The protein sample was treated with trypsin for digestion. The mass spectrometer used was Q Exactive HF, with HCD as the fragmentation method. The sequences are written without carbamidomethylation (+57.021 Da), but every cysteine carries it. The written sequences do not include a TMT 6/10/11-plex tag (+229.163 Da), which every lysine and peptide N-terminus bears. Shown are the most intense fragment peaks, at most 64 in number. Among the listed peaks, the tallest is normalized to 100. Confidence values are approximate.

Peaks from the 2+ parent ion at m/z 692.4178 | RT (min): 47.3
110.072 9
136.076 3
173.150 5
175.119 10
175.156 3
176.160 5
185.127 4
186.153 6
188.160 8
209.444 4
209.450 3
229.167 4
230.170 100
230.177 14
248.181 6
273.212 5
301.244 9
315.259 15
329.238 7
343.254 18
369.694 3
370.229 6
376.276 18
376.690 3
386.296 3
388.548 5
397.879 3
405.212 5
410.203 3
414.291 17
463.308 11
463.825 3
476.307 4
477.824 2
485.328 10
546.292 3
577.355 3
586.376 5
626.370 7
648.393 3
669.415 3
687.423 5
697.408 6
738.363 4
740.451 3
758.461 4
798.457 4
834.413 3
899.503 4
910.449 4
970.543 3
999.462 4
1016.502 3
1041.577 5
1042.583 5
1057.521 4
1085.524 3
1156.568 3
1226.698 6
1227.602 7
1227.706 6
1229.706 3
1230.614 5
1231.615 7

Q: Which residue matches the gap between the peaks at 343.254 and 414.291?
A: That is a gap of 71.037, so it matches alanine (A) (residue mass 71.037).

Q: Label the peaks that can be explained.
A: 376.276 -> y1 +K | 463.308 -> y2 +S | 626.370 -> y3 +Y | 697.408 -> y4 +A | 798.457 -> y5 +T | 899.503 -> y6 +T | 970.543 -> y7 +A | 1041.577 -> y8 +A | 343.254 -> b1 +I | 414.291 -> b2 +A | 485.328 -> b3 +A | 586.376 -> b4 +T | 687.423 -> b5 +T | 758.461 -> b6 +A | 669.415 -> b5-H2O | 740.451 -> b6-H2O | 315.259 -> a1 | 386.296 -> a2 | 136.076 -> imm. Y | 230.170 -> whole tag | 1042.583 -> y8 M+1

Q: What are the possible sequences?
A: IAATTAYSK
Certainty: 0.99
Could also be: -